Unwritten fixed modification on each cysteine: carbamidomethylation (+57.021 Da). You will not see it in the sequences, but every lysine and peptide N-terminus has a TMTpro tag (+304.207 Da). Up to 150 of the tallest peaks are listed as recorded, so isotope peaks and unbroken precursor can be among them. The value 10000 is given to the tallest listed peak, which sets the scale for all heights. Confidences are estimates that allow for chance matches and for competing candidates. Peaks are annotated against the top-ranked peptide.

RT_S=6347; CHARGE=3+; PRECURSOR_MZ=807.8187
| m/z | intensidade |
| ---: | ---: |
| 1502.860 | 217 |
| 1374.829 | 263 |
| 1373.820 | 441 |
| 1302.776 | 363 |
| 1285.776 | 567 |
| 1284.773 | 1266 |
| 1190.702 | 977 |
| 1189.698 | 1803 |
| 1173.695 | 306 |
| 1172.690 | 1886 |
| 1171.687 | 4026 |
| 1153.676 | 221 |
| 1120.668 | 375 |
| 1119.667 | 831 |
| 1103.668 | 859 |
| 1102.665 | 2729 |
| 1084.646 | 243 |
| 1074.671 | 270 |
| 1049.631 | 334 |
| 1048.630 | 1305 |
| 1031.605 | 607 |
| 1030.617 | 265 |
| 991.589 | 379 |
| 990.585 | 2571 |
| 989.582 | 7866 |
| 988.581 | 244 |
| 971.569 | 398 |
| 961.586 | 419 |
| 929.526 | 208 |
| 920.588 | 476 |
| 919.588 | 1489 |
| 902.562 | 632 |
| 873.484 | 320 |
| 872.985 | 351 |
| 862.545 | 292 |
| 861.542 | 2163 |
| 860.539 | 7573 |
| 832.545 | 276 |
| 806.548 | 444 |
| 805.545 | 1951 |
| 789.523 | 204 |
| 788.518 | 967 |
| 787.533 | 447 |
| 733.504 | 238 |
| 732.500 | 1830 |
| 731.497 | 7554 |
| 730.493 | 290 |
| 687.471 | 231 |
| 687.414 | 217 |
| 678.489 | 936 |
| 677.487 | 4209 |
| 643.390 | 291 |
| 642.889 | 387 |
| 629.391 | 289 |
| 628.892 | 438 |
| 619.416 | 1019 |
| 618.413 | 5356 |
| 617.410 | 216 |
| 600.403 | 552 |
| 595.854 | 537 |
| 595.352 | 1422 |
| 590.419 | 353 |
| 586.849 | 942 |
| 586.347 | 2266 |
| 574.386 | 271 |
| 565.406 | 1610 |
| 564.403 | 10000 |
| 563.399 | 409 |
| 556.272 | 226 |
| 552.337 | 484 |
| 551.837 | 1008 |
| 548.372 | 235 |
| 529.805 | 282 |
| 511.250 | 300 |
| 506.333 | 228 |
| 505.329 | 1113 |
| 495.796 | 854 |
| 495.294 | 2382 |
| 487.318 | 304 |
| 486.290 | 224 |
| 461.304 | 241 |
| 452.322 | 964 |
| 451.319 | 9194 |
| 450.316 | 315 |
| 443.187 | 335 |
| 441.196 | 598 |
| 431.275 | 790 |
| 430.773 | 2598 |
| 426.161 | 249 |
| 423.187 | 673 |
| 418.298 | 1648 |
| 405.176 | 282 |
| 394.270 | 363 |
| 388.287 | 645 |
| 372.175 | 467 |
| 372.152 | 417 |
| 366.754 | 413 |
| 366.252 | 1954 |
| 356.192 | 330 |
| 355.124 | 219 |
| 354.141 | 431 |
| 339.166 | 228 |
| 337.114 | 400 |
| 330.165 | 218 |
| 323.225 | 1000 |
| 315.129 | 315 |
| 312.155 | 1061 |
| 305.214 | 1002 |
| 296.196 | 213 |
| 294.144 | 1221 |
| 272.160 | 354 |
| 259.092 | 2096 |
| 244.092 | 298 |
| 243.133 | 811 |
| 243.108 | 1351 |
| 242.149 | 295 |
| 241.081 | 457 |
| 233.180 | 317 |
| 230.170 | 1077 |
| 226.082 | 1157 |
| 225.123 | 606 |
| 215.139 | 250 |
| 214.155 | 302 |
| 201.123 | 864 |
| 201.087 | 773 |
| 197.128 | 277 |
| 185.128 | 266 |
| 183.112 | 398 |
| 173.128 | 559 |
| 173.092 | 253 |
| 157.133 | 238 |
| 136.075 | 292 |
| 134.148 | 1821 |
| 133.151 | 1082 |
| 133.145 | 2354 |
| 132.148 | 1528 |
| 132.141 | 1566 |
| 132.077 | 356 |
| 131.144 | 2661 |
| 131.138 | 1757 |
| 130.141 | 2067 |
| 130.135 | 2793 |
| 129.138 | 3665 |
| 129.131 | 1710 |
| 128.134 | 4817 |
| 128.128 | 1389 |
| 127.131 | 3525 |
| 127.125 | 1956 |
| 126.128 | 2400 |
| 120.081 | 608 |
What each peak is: 451.32 -> y1; 564.40 -> y2; 677.49 -> y3; 805.55 -> y4; 919.59 -> y5; 1048.63 -> y6; 1119.67 -> y7; 418.30 -> b1; 505.33 -> b2; 618.41 -> b3; 731.50 -> b4; 860.54 -> b5; 989.58 -> b6; 1102.67 -> b7; 1189.70 -> b8; 1302.78 -> b9; 1373.82 -> b10; 1502.86 -> b11; 787.53 -> y4-H2O; 788.52 -> y4-NH3; 902.56 -> y5-NH3; 1030.62 -> y6-H2O; 1031.61 -> y6-NH3; 487.32 -> b2-H2O; 600.40 -> b3-H2O; 971.57 -> b6-H2O; 1084.65 -> b7-H2O; 1171.69 -> b8-H2O; 1284.77 -> b9-H2O; 590.42 -> a3; 832.55 -> a5; 961.59 -> a6; 1074.67 -> a7; 157.13 -> internal LA-CO; 173.09 -> internal AE-CO; 173.13 -> internal SL-CO; 183.11 -> internal SL-H2O; 185.13 -> internal LA; 201.09 -> internal AE; 201.12 -> internal SL; 214.16 -> internal QL-CO; 215.14 -> internal LE-CO; 225.12 -> internal LE-H2O; 226.08 -> internal EN-H2O; 241.08 -> internal EE-H2O; 242.15 -> internal QL; 243.11 -> internal NQ; 243.13 -> internal LE; 244.09 -> internal EN; 259.09 -> internal EE; 272.16 -> internal SLA; 312.16 -> internal ELS-H2O; 315.13 -> internal AEN; 330.17 -> internal ELS; 354.14 -> internal ENQ-H2O; 356.19 -> internal NQL; 372.15 -> internal ENQ; 372.18 -> internal LEE; 443.19 -> internal AENQ; 305.21 -> tag ion; 126.13 -> tag reporter; 127.13 -> tag reporter; 127.13 -> tag reporter; 128.13 -> tag reporter; 128.13 -> tag reporter; 129.13 -> tag reporter; 129.14 -> tag reporter; 130.14 -> tag reporter; 130.14 -> tag reporter; 131.14 -> tag reporter; 131.14 -> tag reporter; 132.14 -> tag reporter; 132.15 -> tag reporter; 133.15 -> tag reporter; 133.15 -> tag reporter; 134.15 -> tag reporter; 452.32 -> y1 13C; 506.33 -> b2 13C; 565.41 -> y2 13C; 619.42 -> b3 13C; 678.49 -> y3 13C; 732.50 -> b4 13C; 733.50 -> b4 13C2; 789.52 -> y4-NH3 13C; 806.55 -> y4 13C; 861.54 -> b5 13C; 862.55 -> b5 13C2; 920.59 -> y5 13C; 990.59 -> b6 13C; 991.59 -> b6 13C2; 1049.63 -> y6 13C; 1103.67 -> b7 13C; 1120.67 -> y7 13C; 1172.69 -> b8-H2O 13C; 1173.70 -> b8-H2O 13C2; 1190.70 -> b8 13C; 1285.78 -> b9-H2O 13C; 1374.83 -> b10 13C
ID: LSLLEELSLAENQLLK
P(correct): 99%
Close rivals: none found
PTMs: only the fixed ones
Share of listed intensity explained: 83%
Bond coverage: 15 of 15
Protein: Mimecan (OGN, P20774)
Residues: 166-181
Species: Homo sapiens

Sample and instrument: Organism(s): Homo sapiens. The digesting enzyme was trypsin. Recorded with HCD fragmentation (instrument: Orbitrap Exploris 480).